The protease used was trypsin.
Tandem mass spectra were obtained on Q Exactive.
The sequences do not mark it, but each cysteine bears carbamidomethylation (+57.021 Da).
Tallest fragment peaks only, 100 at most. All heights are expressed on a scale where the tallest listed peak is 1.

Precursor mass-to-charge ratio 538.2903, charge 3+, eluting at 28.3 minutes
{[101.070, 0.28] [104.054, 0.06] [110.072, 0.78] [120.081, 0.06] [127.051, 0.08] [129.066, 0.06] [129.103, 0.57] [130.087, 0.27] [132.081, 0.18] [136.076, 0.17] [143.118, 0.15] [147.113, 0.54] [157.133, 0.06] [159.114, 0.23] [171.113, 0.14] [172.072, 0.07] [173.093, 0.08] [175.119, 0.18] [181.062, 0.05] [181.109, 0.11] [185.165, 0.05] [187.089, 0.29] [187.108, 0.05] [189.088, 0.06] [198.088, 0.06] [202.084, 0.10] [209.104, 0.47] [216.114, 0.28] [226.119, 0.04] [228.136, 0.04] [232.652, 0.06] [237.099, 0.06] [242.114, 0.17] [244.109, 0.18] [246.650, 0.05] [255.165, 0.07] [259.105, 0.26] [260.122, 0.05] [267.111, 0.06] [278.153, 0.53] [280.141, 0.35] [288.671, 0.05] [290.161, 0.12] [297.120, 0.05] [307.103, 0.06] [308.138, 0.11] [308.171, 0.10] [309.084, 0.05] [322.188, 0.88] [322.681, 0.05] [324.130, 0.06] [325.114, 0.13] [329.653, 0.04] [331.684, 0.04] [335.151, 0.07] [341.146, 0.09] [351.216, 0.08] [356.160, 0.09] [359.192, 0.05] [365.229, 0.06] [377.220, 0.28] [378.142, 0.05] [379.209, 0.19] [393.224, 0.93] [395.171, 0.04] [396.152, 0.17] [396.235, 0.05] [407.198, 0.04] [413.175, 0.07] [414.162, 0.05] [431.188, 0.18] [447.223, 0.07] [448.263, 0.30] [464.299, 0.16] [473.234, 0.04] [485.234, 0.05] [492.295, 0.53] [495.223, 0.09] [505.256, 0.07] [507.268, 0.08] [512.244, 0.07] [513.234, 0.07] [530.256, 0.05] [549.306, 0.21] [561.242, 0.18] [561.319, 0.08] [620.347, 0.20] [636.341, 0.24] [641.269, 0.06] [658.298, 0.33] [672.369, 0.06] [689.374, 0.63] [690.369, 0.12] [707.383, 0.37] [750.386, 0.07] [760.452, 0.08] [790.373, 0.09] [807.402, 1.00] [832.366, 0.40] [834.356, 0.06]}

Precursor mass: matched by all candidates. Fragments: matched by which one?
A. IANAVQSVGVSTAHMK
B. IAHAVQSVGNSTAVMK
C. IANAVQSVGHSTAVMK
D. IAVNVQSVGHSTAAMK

B, which is IAHAVQSVGNSTAVMK.

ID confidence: 99%
Explained peaks: 147.113 is y1, 278.153 is y2, 377.220 is y3, 448.263 is y4, 549.306 is y5, 636.341 is y6, 750.386 is y7, 807.402 is y8, 322.188 is b3, 393.224 is b4, 492.295 is b5, 246.650 is b5^2, 620.347 is b6, 707.383 is b7, 129.103 is y1-18, 130.087 is y1-17, 790.373 is y8-17, 689.374 is b7-18, 157.133 is a2, 365.229 is a4, 464.299 is a5, 143.118 is int(AV-28), 159.114 is int(SV-28), 171.113 is int(AV), 172.072 is int(GN), 173.093 is int(TA), 181.109 is int(AH-28), 187.108 is int(SV), 189.088 is int(ST), 202.084 is int(NS), 209.104 is int(AH), 228.136 is int(VQ), 242.114 is int(STA-18), 259.105 is int(GNS), 260.122 is int(STA), 280.141 is int(AHA), 308.171 is int(HAV), 359.192 is int(STAV), 379.209 is int(AHAV), 101.070 is immonium Q, 104.054 is immonium M, 110.072 is immonium H